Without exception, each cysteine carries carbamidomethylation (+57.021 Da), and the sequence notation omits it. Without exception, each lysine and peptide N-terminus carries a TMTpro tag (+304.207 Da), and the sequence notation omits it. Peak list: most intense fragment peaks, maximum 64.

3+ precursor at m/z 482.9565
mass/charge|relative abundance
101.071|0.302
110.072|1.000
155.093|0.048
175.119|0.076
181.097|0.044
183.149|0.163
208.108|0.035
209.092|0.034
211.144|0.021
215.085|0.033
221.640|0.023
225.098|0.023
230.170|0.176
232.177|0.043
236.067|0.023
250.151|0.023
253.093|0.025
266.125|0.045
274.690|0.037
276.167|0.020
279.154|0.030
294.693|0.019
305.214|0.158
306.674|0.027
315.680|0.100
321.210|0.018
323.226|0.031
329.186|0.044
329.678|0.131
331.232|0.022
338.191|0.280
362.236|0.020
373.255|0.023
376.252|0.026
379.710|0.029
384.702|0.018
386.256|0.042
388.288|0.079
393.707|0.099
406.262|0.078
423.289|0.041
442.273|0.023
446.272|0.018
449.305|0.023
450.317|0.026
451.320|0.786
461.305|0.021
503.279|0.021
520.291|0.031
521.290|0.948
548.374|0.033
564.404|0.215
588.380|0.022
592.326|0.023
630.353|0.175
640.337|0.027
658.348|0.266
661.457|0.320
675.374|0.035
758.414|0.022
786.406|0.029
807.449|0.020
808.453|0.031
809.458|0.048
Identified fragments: 451.32 y1 | 564.40 y2 | 661.46 y3 | 331.23 y3^2 | 406.26 b1 | 521.29 b2 | 658.35 b3 | 329.68 b3^2 | 786.41 b4 | 393.71 b4^2 | 503.28 b2-H2O | 640.34 b3-H2O | 384.70 b4-H2O^2 | 630.35 a3 | 758.41 a4 | 183.15 int. PI-CO | 211.14 int. PI | 225.10 int. DH-CO | 253.09 int. DH | 266.13 int. HQ | 101.07 Imm-Q | 110.07 Imm-H | 305.21 tag ion
Proposed sequence: TDHQPIK
Est. probability: 99%
Lower-ranked matches: nothing close
PTMs: only the fixed ones
Molecular formula: C52[13C]14H109N13[15N]4O18
Matched intensity: 73%
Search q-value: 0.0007

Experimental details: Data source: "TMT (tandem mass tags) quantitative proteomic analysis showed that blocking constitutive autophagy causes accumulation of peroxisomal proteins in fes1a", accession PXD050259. Taxonomy: Arabidopsis thaliana. The sample: material: seedlings; medium: MS solid medium. For digestion, trypsin was used. MS2 spectra: HCD, acquired on Q Exactive HF.